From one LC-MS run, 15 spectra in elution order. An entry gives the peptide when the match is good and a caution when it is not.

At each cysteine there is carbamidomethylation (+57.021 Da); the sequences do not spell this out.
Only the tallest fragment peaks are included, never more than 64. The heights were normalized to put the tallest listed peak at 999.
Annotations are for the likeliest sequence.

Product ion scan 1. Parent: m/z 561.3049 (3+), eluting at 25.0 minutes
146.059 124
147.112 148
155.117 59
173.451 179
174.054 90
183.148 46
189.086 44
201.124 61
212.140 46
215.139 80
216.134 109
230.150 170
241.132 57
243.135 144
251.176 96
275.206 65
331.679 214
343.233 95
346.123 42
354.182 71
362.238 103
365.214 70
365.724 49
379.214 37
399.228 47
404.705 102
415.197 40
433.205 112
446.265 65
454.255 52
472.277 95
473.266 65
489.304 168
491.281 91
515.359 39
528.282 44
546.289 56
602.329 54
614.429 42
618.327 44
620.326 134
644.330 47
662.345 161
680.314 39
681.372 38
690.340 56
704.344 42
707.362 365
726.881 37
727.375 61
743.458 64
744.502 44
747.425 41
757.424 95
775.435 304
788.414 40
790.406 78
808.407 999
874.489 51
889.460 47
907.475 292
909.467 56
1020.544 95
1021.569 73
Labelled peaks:
147.11 → y1
189.09 → internal TS
201.12 → internal VT
212.14 → b2-18
215.14 → internal IE-28
216.13 → internal SK
230.15 → b2
243.14 → internal IE
275.21 → y2
331.68 → b5^2
343.23 → b3
346.12 → internal SEE
354.18 → y6^2
362.24 → y3
379.21 → b6-18^2
404.71 → y7^2
415.20 → internal IEW(+3.99)-18
433.21 → internal IEW(+3.99)
472.28 → b4
473.27 → y4-18
491.28 → y4
546.29 → internal IEW(+3.99)L
620.33 → y5
644.33 → b5-18
662.35 → b5
690.34 → y6-17
704.34 → b12^2
707.36 → y6
726.88 → y12^2
757.42 → b6-18
775.44 → b6
790.41 → y7-18
808.41 → y7
874.49 → b7
889.46 → y8-18
907.48 → y8
1020.54 → y9
Proposed sequence: TKIEW(+3.99)LVTSEESKK
ID confidence: 90%
Explained intensity: 73% | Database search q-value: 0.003

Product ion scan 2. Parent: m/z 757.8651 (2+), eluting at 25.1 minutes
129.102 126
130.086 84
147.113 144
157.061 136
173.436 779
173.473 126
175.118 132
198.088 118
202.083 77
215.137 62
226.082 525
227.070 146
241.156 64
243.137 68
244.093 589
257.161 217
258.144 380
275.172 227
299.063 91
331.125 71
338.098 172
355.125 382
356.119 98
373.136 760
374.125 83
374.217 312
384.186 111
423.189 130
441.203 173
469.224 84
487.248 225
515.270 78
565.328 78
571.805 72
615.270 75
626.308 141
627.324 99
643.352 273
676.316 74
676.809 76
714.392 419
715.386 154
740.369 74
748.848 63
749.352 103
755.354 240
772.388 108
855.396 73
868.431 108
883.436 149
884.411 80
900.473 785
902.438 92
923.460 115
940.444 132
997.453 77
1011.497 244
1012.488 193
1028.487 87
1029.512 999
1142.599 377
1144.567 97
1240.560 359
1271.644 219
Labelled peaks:
129.10 → y1-18
130.09 → y1-17
147.11 → y1
226.08 → b2-18
227.07 → b2-17
243.14 → internal EI
244.09 → b2
257.16 → y2-18
258.14 → y2-17
275.17 → y2
355.13 → b3-18
373.14 → b3
487.25 → y4
571.81 → y9^2
615.27 → b5
627.32 → y10-18^2
643.35 → y5
714.39 → y6
749.35 → p-17^2
883.44 → y7-17
900.47 → y7
1011.50 → y8-18
1012.49 → y8-17
1028.49 → b8
1029.51 → y8
1142.60 → y9
1240.56 → b10
1271.64 → y10
Proposed sequence: (+42.01)-SNEIEWARPDQK
ID confidence: 85%
Close rivals: anything else (confidence 15%)
Explained intensity: 64% | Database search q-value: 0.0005

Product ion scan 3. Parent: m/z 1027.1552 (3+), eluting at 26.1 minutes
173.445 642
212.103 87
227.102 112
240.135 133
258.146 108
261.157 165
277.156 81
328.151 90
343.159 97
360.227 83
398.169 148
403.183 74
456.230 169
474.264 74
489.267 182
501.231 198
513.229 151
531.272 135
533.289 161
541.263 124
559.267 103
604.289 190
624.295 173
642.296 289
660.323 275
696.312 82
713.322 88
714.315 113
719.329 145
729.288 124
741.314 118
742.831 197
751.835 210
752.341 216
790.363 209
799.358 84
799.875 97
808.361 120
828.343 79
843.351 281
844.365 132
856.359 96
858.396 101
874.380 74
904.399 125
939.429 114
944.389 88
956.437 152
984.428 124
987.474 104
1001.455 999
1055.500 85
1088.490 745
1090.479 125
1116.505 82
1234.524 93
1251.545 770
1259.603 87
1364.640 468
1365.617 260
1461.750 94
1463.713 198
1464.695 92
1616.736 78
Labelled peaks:
212.10 → internal PN
227.10 → internal PE
240.14 → b2-18
258.15 → b2
261.16 → y2
277.16 → internal IY
328.15 → internal TPE
360.23 → y3
398.17 → internal PNAD
403.18 → internal TEAT
489.27 → y4
501.23 → y9^2
513.23 → internal PETQG
541.26 → b5-18
559.27 → b5
604.29 → y5
660.32 → b6
719.33 → y6
742.83 → b14-18^2
751.84 → b14^2
752.34 → b14^2 13C
790.36 → y7
799.36 → b15-18^2
799.88 → b15-17^2
904.40 → y8
984.43 → y9-17
987.47 → b9
1001.46 → y9
1088.49 → y10
1234.52 → y11-17
1251.55 → y11
1364.64 → y12
1463.71 → y13
Proposed sequence: EKTEATPETQGSNELVIYSPNADDEVNK at M+1
ID confidence: 85%
Close rivals: EKTEATPETQ(+0.98)GSNELVIYSPNADDEVNK (confidence 10%)
Explained intensity: 62% | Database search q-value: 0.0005

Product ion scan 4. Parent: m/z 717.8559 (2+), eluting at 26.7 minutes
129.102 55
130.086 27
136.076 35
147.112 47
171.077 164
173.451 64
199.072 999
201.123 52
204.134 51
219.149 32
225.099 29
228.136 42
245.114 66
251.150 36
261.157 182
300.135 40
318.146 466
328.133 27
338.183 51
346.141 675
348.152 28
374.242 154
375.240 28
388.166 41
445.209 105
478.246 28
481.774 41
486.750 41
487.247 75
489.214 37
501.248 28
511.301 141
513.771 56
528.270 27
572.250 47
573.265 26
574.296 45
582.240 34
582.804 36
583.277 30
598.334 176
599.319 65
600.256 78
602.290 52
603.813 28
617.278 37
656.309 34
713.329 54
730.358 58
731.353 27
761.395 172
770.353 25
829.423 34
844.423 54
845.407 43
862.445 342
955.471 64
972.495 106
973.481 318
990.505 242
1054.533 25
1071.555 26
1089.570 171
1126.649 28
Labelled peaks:
129.10 → y1-18
130.09 → y1-17
136.08 → imm Y
147.11 → y1
171.08 → a2
199.07 → b2
204.13 → y2
225.10 → internal SH
228.14 → internal VQ
251.15 → internal HL
261.16 → y3
318.15 → a3
328.13 → b3-18
338.18 → internal SHL
346.14 → b3
374.24 → y4
388.17 → internal YSH
445.21 → b4
486.75 → y9-18^2
487.25 → y9-17^2
489.21 → internal TYSH
501.25 → internal YSHL
511.30 → y5
573.27 → b5
598.33 → y6
656.31 → b6-18
761.40 → y7
862.45 → y8
972.50 → y9-18
973.48 → y9-17
990.51 → y9
1071.56 → y10-18
1089.57 → y10
Proposed sequence: (+26.02)-DGFVQTYSHLGGK
ID confidence: 90%
Explained intensity: 79% | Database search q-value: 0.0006

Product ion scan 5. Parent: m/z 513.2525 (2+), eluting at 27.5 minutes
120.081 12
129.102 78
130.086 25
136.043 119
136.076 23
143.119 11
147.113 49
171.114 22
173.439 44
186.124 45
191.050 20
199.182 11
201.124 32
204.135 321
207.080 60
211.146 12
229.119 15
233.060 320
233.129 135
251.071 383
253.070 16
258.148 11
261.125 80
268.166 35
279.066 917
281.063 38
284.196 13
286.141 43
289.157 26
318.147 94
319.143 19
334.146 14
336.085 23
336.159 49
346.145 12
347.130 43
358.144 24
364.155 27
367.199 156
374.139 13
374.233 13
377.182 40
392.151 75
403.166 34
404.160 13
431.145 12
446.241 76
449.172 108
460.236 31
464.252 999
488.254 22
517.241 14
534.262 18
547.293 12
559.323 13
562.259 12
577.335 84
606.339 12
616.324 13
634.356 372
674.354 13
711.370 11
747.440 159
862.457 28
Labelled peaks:
129.10 → y1-18
130.09 → y1-17
136.04 → a1
136.08 → imm Y
143.12 → internal LG-28
147.11 → y1
171.11 → internal LG
186.12 → y2-18
201.12 → internal DL-28
204.14 → y2
211.15 → internal LP
229.12 → internal DL
233.13 → internal PY-28
251.07 → a2
261.13 → internal PY
268.17 → internal GLP
279.07 → b2
284.20 → internal LGL
286.14 → internal DLG
318.15 → internal PYG
364.16 → a3
367.20 → y3
374.14 → b3-18
392.15 → b3
446.24 → y4-18
449.17 → b4
464.25 → y4
534.26 → a5
562.26 → b5
577.34 → y5
634.36 → y6
747.44 → y7
Proposed sequence: M(+31.99)DLGLPYGK
ID confidence: 90%
Explained intensity: 82% | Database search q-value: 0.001

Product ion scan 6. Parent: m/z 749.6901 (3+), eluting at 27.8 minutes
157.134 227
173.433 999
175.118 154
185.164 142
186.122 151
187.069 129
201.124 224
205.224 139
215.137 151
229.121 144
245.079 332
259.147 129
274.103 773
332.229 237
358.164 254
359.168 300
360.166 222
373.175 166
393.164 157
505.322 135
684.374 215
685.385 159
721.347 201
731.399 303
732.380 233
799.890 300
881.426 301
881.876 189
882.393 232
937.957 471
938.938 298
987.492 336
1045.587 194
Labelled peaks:
274.10 → b3
332.23 → y3
358.16 → internal EDL
373.18 → b4
799.89 → y13^2
881.43 → y14^2
937.96 → y15^2
987.49 → y16^2
Proposed sequence: SGEVLM(+31.99)FENTRFEDLDGKK
ID confidence: 35%
Close rivals: anything else (confidence 65%)

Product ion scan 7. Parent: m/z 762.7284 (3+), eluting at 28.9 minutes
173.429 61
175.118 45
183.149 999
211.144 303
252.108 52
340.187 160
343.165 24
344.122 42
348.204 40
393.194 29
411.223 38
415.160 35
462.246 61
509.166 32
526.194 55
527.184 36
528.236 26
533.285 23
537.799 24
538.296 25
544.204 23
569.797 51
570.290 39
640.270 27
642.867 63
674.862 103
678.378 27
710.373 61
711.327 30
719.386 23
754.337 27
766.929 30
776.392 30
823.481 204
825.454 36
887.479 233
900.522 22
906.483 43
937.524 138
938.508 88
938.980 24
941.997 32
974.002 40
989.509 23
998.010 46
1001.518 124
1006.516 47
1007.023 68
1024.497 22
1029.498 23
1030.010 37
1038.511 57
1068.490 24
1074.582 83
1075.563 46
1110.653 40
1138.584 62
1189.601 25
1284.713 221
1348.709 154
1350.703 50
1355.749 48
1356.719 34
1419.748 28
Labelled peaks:
175.12 → y1
183.15 → a2
211.14 → b2
252.11 → internal HN
340.19 → b3
344.12 → internal NND
348.20 → internal PLH
411.22 → b4
415.16 → internal ANND
462.25 → internal PLHN
569.80 → y10^2
642.87 → y12-64^2
674.86 → y12^2
678.38 → y13-64^2
710.37 → y13^2
719.39 → y6
754.34 → b7
766.93 → y14^2
823.48 → y8-64
887.48 → y8
937.52 → y9-64
942.00 → y18-64^2
974.00 → y18^2
1001.52 → y9
1006.52 → y19-64^2
1007.02 → y19-64^2 13C
1029.50 → y19-18^2
1030.01 → y19-17^2
1038.51 → y19^2
1074.58 → y10-64
1138.58 → y10
1284.71 → y12-64
1348.71 → y12
1355.75 → y13-64
1419.75 → y13
Proposed sequence: (+26.02)-AIEANNDLAPLHNPANLM(+15.99)GIR
ID confidence: 85%
Close rivals: anything else (confidence 15%)
Explained intensity: 79% | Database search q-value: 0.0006

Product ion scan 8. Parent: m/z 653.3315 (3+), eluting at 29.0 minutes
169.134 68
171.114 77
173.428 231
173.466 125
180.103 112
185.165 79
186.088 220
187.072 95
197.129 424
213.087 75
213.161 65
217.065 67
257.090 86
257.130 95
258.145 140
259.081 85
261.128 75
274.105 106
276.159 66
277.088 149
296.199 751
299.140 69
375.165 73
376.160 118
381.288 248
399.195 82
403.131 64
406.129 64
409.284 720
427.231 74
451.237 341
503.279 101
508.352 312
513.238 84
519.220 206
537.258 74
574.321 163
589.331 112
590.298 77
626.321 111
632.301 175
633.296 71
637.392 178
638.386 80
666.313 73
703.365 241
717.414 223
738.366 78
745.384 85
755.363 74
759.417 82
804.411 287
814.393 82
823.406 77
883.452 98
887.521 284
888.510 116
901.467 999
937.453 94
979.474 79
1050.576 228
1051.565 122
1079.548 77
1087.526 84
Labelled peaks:
169.13 → a2
185.17 → internal VI-28
186.09 → internal AN
187.07 → internal GE
197.13 → b2
213.16 → internal VI
258.15 → y2-18
274.11 → internal SGE
276.16 → y2
277.09 → internal EM(+15.99)
296.20 → b3
381.29 → a4
409.28 → b4
451.24 → y8^2
503.28 → y4
508.35 → b5
574.32 → y5
626.32 → internal PTEANL
637.39 → b6
703.37 → y6
804.41 → y7
883.45 → y8-18
901.47 → y8
1087.53 → y10
Proposed sequence: (+26.02)-LGVIVEM(+15.99)SGEPTEANLEK
ID confidence: 90%
Explained intensity: 59% | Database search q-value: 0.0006

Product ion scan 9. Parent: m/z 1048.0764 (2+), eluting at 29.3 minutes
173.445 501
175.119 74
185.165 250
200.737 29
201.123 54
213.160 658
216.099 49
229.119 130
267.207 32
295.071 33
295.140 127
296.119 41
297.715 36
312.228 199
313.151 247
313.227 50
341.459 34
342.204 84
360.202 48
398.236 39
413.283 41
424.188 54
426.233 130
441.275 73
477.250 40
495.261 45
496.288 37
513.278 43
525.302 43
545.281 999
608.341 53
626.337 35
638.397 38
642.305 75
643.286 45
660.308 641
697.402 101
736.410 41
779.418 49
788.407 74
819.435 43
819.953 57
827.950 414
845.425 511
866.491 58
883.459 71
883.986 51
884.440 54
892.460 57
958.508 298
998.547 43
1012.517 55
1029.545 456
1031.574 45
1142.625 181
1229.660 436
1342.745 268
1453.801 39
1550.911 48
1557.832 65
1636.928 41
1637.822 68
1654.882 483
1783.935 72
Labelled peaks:
175.12 → y1
185.17 → a2
201.12 → internal LS
213.16 → b2
216.10 → internal SQ
229.12 → internal VE
295.14 → internal PSQ-18
312.23 → b3
313.15 → internal PSQ
342.20 → internal LVE
360.20 → y3
426.23 → internal PSQL
441.28 → b4
545.28 → y5
643.29 → y6-17
660.31 → y6
779.42 → y15^2
788.41 → y7
819.44 → y16-17^2
827.95 → y16^2
845.43 → y8
866.49 → b8
883.46 → y17-18^2
892.46 → y17^2
958.51 → y9
998.55 → y19^2
1012.52 → y10-17
1029.55 → y10
1142.63 → y11
1229.66 → y12
1342.75 → y13
1557.83 → y15
1654.88 → y16
1783.94 → y17
Proposed sequence: VLVEPSQLSLAIGKN(+0.98)GQNAR
ID confidence: 99%
Explained intensity: 80% | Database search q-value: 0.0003

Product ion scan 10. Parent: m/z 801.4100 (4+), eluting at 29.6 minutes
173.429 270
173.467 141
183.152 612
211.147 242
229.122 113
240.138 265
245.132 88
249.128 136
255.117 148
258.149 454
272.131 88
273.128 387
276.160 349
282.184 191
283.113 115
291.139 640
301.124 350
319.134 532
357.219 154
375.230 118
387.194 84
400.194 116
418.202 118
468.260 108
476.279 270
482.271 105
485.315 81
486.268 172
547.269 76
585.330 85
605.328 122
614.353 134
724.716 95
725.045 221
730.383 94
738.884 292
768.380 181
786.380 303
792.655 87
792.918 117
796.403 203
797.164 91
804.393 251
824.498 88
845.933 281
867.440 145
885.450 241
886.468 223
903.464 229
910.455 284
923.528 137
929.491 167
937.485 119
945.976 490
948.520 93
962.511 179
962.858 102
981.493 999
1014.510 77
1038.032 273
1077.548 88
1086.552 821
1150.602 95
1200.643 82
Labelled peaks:
183.15 → internal PI-28
211.15 → internal PI
229.12 → internal VE
245.13 → internal FP
258.15 → y2-18
272.13 → internal AAE
276.16 → y2
282.18 → internal PIA
291.14 → a2
301.12 → b2-18
319.13 → b2
357.22 → y3-18
375.23 → y3
387.19 → internal EKE
400.19 → b3-18
418.20 → b3
476.28 → y4
482.27 → internal PIAAE
485.32 → internal KEVK
486.27 → internal VEKE
547.27 → internal NERF
605.33 → y5
724.72 → y19^3
725.05 → y19^3 13C
738.88 → y12^2
786.38 → b6-18
796.40 → y13^2
797.16 → p-17^4
804.39 → b6
845.93 → y14^2
885.45 → b7-18
903.46 → b7
910.46 → y15^2
945.98 → y16^2
948.52 → y8
981.49 → y17^2
1038.03 → y18^2
1077.55 → y19-18^2
1086.55 → y19^2
1150.60 → y20^2
Proposed sequence: (+42.01)-EFVEKEVKPIAAEVDENERFPVETVEK
ID confidence: 80%
Close rivals: anything else (confidence 20%)

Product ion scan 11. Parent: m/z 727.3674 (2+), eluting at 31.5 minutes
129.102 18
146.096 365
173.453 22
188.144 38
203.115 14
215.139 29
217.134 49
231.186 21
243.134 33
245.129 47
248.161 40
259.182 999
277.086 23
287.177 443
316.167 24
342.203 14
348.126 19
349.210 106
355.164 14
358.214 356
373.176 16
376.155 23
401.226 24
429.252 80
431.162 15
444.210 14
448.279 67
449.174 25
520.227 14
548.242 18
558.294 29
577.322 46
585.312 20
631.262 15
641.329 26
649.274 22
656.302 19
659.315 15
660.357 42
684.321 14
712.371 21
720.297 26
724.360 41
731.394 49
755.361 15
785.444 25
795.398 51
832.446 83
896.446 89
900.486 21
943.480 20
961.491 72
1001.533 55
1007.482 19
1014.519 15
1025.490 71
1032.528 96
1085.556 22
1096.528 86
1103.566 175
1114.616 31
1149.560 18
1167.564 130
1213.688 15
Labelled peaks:
129.10 → y1-18
248.16 → y2
259.18 → a2
277.09 → internal M(+15.99)E
287.18 → b2
348.13 → internal AM(+15.99)E
349.21 → y3
358.21 → b3
373.18 → internal AAET
376.16 → internal M(+15.99)EV
429.25 → b4
448.28 → y4
449.17 → internal ETAM(+15.99)
558.29 → b5
577.32 → y5
641.33 → b6-18
660.36 → y6-64
712.37 → b7-18
724.36 → y6
731.39 → y7-64
795.40 → y7
832.45 → y8-64
896.45 → y8
961.49 → y9-64
1007.48 → y9-18
1025.49 → y9
1032.53 → y10-64
1096.53 → y10
1103.57 → y11-64
1149.56 → y11-18
1167.56 → y11
Proposed sequence: (+26.02)-LFAAETAM(+15.99)EVTTK
ID confidence: 85%
Close rivals: anything else (confidence 15%)
Explained intensity: 75% | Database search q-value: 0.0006

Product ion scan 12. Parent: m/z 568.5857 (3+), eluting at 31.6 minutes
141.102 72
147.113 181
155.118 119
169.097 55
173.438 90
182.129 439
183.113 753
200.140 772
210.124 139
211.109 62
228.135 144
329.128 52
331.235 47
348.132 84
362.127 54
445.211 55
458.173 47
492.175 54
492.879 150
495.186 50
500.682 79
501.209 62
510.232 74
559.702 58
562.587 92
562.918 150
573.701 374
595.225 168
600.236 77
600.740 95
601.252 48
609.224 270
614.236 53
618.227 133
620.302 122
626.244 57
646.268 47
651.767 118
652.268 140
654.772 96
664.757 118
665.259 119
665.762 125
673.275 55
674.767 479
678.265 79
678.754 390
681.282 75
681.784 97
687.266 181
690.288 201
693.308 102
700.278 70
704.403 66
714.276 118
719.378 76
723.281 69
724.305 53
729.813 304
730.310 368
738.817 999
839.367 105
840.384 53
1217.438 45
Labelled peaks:
147.11 → y1
200.14 → a2
210.12 → b2-18
211.11 → b2-17
228.14 → b2
329.13 → internal PAC
331.24 → y3
445.21 → internal PFEA
492.88 → y12^3
562.59 → p-18^3
562.92 → p-17^3
654.77 → y10^2
681.28 → y11-18^2
681.78 → y11-18^2 13C
690.29 → y11^2
704.40 → y6
729.81 → y12-18^2
730.31 → y12-17^2
738.82 → y12^2
Proposed sequence: QVPACEYNPFEAIK plus a calcium ion in place of two protons (+37.947 Da), site not determined
ID confidence: 40%
Close rivals: anything else (confidence 60%)

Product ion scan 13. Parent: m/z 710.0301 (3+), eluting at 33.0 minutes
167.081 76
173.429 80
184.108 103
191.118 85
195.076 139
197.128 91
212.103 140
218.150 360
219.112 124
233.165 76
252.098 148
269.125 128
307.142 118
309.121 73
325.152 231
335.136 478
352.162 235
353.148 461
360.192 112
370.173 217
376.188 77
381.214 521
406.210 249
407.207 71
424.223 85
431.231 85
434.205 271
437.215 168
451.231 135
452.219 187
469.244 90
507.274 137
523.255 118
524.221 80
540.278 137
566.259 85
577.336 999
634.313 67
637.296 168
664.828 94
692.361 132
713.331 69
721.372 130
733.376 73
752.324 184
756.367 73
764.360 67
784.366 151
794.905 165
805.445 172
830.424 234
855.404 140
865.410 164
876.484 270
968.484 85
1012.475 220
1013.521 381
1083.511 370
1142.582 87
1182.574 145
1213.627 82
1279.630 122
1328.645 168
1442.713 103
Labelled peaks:
184.11 → a2
191.12 → internal AF-28
195.08 → b2-17
197.13 → internal PV
212.10 → b2
218.15 → y2
219.11 → internal AF
252.10 → b3-17
269.13 → b3
352.16 → b4-18
353.15 → b4-17
360.19 → internal PVY
370.17 → b4
376.19 → internal FID
381.21 → y3
431.23 → internal PVYA
437.22 → internal HALD
451.23 → b5-18
452.22 → b5-17
469.24 → b5
507.27 → y9^2
523.26 → b6-17
540.28 → b6
577.34 → y5
664.83 → y12^2
692.36 → y6
721.37 → y13^2
794.91 → y14^2
805.45 → y7
830.42 → y15^2
876.48 → y8
968.48 → b10-18
1142.58 → y10
1213.63 → y11
1328.65 → y12
Proposed sequence: (+26.02)-QGGTVAFIDAEHALDPVYAK
ID confidence: 85%
Close rivals: anything else (confidence 15%)
Explained intensity: 60% | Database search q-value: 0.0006

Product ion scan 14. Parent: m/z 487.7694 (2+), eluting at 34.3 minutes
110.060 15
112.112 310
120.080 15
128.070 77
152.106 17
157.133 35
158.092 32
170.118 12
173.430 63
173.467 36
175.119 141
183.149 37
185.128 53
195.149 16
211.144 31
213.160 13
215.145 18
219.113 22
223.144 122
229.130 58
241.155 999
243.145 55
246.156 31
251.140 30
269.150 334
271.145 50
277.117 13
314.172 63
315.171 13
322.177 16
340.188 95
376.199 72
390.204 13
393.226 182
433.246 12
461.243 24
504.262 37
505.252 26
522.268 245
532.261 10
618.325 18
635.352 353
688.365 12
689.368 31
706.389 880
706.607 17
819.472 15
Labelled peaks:
120.08 → imm F
128.07 → a1
157.13 → internal LA-28
158.09 → y1-17
175.12 → y1
185.13 → internal LA
219.11 → internal FA
229.13 → y2-17
241.16 → a2
246.16 → y2
251.14 → b2-18
269.15 → b2
277.12 → internal EF
314.17 → internal ALE
322.18 → b3-18
340.19 → b3
376.20 → y3-17
390.20 → internal LEF
393.23 → y3
461.24 → internal ALEF
504.26 → y4-18
522.27 → y4
618.33 → y5-17
635.35 → y5
689.37 → y6-17
706.39 → y6
819.47 → y7
Proposed sequence: (+26.02)-ELALEFAR
ID confidence: 90%
Explained intensity: 81% | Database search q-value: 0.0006

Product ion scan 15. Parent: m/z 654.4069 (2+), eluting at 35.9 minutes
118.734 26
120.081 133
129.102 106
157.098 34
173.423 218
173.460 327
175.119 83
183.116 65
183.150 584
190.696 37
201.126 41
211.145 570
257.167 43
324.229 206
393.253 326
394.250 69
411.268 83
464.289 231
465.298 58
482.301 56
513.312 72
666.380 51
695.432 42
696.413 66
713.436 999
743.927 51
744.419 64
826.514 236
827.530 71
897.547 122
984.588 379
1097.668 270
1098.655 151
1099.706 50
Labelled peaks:
175.12 → y1
183.15 → a2
201.13 → internal LS
211.15 → b2
324.23 → b3
393.25 → b4-18
411.27 → b4
464.29 → b5-18
482.30 → b5
695.43 → y6-18
696.41 → y6-17
713.44 → y6
826.51 → y7
897.55 → y8
984.59 → y9
1097.67 → y10
Proposed sequence: (+26.02)-ALLSAIPTINIR
ID confidence: 85%
Close rivals: anything else (confidence 15%)
Explained intensity: 73% | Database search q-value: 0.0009

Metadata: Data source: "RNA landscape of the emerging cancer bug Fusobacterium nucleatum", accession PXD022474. The sample comes from Fusobacterium nucleatum subsp. nucleatum ATCC 23726. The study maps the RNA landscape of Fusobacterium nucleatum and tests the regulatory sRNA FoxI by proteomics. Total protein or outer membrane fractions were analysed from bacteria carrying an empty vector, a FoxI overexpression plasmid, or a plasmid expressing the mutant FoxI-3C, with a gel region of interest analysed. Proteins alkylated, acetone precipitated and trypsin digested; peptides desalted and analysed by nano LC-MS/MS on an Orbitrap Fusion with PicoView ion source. Sample conditions: strain: ATCC 23726. The proteins underwent trypsin digestion. Which instrument and fragmentation? Orbitrap Fusion and HCD.